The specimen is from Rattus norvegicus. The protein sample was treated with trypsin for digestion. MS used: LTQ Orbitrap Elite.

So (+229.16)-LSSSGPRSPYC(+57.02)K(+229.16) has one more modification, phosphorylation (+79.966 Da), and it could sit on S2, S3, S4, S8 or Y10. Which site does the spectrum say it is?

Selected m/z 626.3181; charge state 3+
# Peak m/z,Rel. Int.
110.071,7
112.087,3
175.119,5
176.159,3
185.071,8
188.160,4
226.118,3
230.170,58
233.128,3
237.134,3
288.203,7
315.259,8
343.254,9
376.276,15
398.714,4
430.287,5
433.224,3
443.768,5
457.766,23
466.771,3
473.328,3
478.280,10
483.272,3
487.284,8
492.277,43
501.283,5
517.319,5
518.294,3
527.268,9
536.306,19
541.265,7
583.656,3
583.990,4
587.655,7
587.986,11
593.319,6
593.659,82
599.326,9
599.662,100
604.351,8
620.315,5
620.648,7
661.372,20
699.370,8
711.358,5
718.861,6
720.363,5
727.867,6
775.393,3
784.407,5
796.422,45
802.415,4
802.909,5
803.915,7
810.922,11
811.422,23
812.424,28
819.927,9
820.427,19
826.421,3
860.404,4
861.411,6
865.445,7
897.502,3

Modified at S8: (+229.16)-LSSSGPRS(+79.97)PYC(+57.02)K(+229.16). The site that agrees with b8²⁺ at 541.265, y3 at 699.370 and y4 at 796.422 is S8 and not Y10. Take b7²⁺ at 457.766, b4 at 604.351 and b5 at 661.372: this evidence fits S8 and not S4. Looking at b7²⁺ at 457.766, b4 at 604.351 and b5 at 661.372, the match is with S8, not with S3.

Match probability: 0.99
Assignments:
112.087: R-NH3 immonium
230.170: tag ion
315.259: a1
343.254: b1
376.276: y1
398.714: y4²⁺
430.287: b2
433.224: y5-H3PO4²⁺
457.766: b7²⁺
492.277: b8-H3PO4²⁺
517.319: b3
518.294: y2-H2O
536.306: y2
541.265: b8²⁺
593.659: prec-H3PO4³⁺
604.351: b4
620.315: prec-H2O³⁺
620.648: prec-NH3³⁺
661.372: b5
699.370: y3
718.861: y11-H3PO4²⁺
796.422: y4
865.445: y5-H3PO4
897.502: b7-NH3